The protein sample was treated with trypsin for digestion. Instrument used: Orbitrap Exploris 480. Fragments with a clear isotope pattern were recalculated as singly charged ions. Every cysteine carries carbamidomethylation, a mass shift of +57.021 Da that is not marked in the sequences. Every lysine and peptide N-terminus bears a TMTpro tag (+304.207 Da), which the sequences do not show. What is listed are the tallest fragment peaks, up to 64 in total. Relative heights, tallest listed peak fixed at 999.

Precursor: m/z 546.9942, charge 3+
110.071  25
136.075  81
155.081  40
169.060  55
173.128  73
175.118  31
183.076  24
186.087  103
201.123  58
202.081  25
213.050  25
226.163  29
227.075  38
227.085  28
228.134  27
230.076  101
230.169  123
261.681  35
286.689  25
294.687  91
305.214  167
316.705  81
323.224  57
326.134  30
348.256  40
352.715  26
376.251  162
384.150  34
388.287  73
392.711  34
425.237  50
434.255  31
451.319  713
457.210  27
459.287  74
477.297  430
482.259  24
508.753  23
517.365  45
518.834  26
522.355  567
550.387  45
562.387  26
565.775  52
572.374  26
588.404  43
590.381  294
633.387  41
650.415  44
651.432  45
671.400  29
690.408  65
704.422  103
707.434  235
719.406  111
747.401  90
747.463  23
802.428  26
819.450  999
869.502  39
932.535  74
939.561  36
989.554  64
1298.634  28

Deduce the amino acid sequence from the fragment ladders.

With a charge of 3+, the precursor at m/z 546.9942 amounts to 1637.961 Da as a neutral molecule.

Start at 19.018 (water plus a proton) and follow the y series from the C-terminus:
y1 451.319: +432.301 = K(+304.21)
y2 522.355: +71.036 = A
y3 650.415: +128.060 = Q
y4 707.434: +57.019 = G
From the final y ion to the full peptide (MH+): 931.53 = an unresolved gap

From the N-terminus, the b series, with one proton (1.007) as its origin:
b1 376.251: +375.244 = A with the terminal +304.21
b2 477.297: +101.046 = T
b3 590.381: +113.084 = L/I
b4 704.422: +114.041 = N
b5 819.450: +115.028 = D
b6 932.535: +113.085 = L/I
b7 989.554: +57.019 = G
Last b ion to MH+ minus water: 631.40 = an unresolved gap

The sequence assigned to this spectrum is ATLNDLGQAK, and its computed mass is 1637.960 Da. The masses do not tell L from I, so that choice is not read from the ladders.

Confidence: firm, 99%
Fragment matches: 451.319 y1 +K; 226.163 y1(2+); 522.355 y2 +A; 261.681 y2(2+); 650.415 y3 +Q; 707.434 y4 +G; 376.251 b1 +A; 477.297 b2 +T; 590.381 b3 +L; 704.422 b4 +N; 819.450 b5 +D; 932.535 b6 +L; 989.554 b7 +G; 633.387 y3-NH3; 690.408 y4-NH3; 459.287 b2-H2O; 572.374 b3-H2O; 802.428 b5-NH3; 348.256 a1; 562.387 a3; 186.087 internal-GQ; 202.081 internal-ND-CO; 228.134 internal-LN; 230.076 internal-ND; 305.214 whole tag